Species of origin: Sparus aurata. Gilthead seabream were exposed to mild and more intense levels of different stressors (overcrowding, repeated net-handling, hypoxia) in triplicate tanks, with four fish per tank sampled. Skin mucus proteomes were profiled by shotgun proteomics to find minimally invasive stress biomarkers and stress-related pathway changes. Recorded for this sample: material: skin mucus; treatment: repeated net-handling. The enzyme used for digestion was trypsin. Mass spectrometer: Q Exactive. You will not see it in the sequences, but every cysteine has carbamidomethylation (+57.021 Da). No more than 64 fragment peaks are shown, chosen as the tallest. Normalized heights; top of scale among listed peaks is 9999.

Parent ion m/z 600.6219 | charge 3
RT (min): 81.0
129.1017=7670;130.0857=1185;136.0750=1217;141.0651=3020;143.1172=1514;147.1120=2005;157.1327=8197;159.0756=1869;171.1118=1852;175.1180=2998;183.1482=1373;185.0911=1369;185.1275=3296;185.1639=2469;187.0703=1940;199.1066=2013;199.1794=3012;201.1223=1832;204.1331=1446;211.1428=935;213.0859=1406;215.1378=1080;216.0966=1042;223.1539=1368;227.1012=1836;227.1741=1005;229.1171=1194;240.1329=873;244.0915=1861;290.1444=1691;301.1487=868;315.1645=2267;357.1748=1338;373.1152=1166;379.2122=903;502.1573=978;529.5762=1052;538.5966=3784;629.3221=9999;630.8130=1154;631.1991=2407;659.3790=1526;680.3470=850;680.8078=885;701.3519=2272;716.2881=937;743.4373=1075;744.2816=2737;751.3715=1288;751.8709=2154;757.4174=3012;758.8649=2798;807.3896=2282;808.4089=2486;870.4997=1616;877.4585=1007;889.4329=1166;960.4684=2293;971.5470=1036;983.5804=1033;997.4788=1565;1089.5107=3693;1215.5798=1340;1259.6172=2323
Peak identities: 175.12: y1 +R; 290.14: y2 +D; 629.32: y5 +PLE; 315.16: y5++; 757.42: y6 +K; 379.21: y6++; 870.50: y7 +I; 983.58: y8 +L; 701.35: y11++ +CEE; 758.86: y12++ +D; 807.39: y13++ +P; 538.60: y13+++; 187.07: b2 +AD; 159.08: a2; 373.12: internal PDC; 502.16: internal PDCE; 631.20: internal PDCEE; 744.28: internal PDCEEL
Likeliest peptide: ADPDCEELIKPLEDR
Chance of being right: 99%
Modifications: only the fixed ones | Elemental formula: C75H122N20O29S | Theoretical neutral mass: 1798.8407 Da | Precursor error: +1.7 ppm | Intensity explained: 35% | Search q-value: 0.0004 | Organism: Sparus aurata | Specificity: one end was not made by the enzyme